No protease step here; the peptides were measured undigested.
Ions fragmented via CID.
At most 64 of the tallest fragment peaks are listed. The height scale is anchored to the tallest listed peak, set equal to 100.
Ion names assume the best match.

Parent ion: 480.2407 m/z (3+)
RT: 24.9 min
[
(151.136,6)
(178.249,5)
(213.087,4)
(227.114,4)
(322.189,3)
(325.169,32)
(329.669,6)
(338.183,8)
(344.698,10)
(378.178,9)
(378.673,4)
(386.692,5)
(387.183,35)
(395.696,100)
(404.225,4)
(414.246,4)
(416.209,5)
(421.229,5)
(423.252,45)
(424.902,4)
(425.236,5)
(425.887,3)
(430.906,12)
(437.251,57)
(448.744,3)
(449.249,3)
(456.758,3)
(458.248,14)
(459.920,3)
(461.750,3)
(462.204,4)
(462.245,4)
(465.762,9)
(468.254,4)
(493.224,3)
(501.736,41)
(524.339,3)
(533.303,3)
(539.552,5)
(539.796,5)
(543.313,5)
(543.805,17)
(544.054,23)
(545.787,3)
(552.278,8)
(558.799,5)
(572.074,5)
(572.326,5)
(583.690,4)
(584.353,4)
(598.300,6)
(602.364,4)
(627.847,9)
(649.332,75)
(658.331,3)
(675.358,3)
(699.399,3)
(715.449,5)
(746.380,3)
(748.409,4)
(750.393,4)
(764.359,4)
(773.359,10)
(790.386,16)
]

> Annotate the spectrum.
- 338.183: y2
- 437.251: y3
- 552.278: y4
- 649.332: y5
- 325.169: y5++
- 764.359: y6
- 675.358: b5
- 790.386: b6
- 395.696: b6++
- 501.736: b8++
- 658.331: b5-NH3
- 329.669: b5-NH3++
- 773.359: b6-NH3
- 386.692: b6-H2O++
- 387.183: b6-NH3++
- 493.224: b8-NH3++
- 213.087: internal-DP
- 468.254: internal-PDVR

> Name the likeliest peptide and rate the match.
KRFQDDPDVRY
Reliability: very strong, 99%

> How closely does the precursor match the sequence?
Calculated m/z: 480.2406; error: +0.1 ppm.

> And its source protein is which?
Ras GTPase-activating protein 3 (RASA3, Q14644), residues 465 to 475.

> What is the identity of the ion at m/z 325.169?
The ion y5++ gives the peak at m/z 325.169; it corresponds to the last 5 residues (PDVRY), charge 2+.